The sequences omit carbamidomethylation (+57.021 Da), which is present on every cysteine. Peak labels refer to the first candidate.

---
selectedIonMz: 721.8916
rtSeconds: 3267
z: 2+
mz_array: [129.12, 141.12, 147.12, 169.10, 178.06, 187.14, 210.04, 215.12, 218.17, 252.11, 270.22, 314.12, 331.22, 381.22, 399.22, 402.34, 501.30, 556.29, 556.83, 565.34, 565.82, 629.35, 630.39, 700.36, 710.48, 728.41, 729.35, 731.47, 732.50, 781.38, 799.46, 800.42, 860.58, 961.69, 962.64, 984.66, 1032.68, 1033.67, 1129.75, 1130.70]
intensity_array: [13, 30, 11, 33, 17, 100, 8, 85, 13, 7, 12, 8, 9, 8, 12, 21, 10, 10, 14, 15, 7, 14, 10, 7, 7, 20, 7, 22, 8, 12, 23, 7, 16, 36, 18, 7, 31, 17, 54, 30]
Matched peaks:
* 129.12 = y1-H2O
* 147.12 = y1
* 187.14 = a2
* 215.12 = b2
* 218.17 = y2
* 314.12 = b3
* 331.22 = y3
* 402.34 = y4
* 501.30 = y5
* 565.34 = b6-H2O
* 731.47 = y7
* 732.50 = y7 iso1
* 860.58 = y8
* 961.69 = y9
* 962.64 = y9 iso1
* 1032.68 = y10
* 1033.67 = y10 iso1
* 1129.75 = y11
* 1130.70 = y11 iso1
Rank 1: DVVPATETEVALAK - 0.99
Chemical formula: C63H107N15O23; Precursor error: +1.5 ppm; Precursor neutral mass: 1441.769 Da; Stretches of unproven order: D1-V2, T8-E9

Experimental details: Proteolytic enzyme: trypsin. Acquired with HCD fragmentation. Low-resolution MS/MS; allow 0.5 m/z on fragment masses.